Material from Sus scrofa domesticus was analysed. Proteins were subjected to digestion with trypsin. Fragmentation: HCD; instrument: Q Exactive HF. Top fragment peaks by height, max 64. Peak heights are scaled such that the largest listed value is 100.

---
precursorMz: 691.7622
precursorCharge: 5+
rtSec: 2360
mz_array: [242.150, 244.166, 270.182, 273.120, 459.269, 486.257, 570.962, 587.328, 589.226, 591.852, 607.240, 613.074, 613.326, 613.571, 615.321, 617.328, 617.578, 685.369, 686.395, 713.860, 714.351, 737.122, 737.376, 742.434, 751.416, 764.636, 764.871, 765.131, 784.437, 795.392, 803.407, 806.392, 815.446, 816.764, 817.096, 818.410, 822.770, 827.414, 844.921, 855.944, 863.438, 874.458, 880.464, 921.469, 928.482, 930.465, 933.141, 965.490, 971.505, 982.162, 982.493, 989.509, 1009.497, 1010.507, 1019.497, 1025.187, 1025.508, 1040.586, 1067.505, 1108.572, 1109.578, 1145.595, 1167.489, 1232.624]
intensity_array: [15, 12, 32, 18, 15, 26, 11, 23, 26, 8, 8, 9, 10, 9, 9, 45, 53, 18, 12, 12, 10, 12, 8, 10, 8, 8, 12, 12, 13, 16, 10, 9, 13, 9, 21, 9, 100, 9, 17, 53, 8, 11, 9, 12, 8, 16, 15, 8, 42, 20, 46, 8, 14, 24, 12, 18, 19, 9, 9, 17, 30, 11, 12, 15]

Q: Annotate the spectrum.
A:
459.269: y4
587.328: y5 +Q
686.395: y6 +V
815.446: y7 +E
930.465: y8 +D
1145.595: y10 +SK
1232.624: y11 +S
713.860: y12^2 +H(+57.02)
806.392: y14^2 +NA
613.326: y16^3 +LL
822.770: y21^3
933.141: y24^3 +SED
982.162: y25^3 +F
270.182: b3 +VAV
874.458: b8
989.509: b9 +D
982.493: y25^3 iso1

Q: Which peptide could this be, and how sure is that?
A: VAVIQFSEDPRVEFLLNAH(+57.02)SSKDEVQNAVR
Probability: 0.90

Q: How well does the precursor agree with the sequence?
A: Calc. m/z 691.7601, error +3.0 ppm.